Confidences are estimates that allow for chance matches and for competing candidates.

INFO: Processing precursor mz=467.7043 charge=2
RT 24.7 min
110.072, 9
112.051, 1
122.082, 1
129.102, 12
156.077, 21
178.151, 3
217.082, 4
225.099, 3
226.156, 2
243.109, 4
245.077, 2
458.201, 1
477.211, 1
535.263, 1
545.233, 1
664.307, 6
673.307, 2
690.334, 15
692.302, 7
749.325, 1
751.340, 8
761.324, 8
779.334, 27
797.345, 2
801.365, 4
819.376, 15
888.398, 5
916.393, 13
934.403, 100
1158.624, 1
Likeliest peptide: DEGRSFSH
Confidence: secure, 99%
Molecular formula: C38H55N13O15
Theoretical neutral mass: 933.3941 Da
Explained intensity: 85%
Bond coverage: 6 of 7
Precursor neutral mass: 933.394 Da
Assignments: 934.403 = prec, 779.334 = b7, 156.077 = y1, 690.334 = y6, 819.376 = y7, 110.072 = immonium H, 761.324 = b7-H2O, 751.340 = a7, 692.302 = b6, 664.307 = a6, 243.109 = y2, 217.082 = a2, 801.365 = y7-H2O, 225.099 = y2-H2O, 673.307 = y6-NH3, 245.077 = b2, 545.233 = b5, 458.201 = b4, 477.211 = y4

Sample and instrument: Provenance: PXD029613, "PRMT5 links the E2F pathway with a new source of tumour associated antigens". Organism of origin: Homo sapiens. Sample conditions: strain: HCT116; material: colon cancer cells. Digestion: none; peptides measured without protease treatment. Spectra were acquired on Orbitrap Fusion Lumos.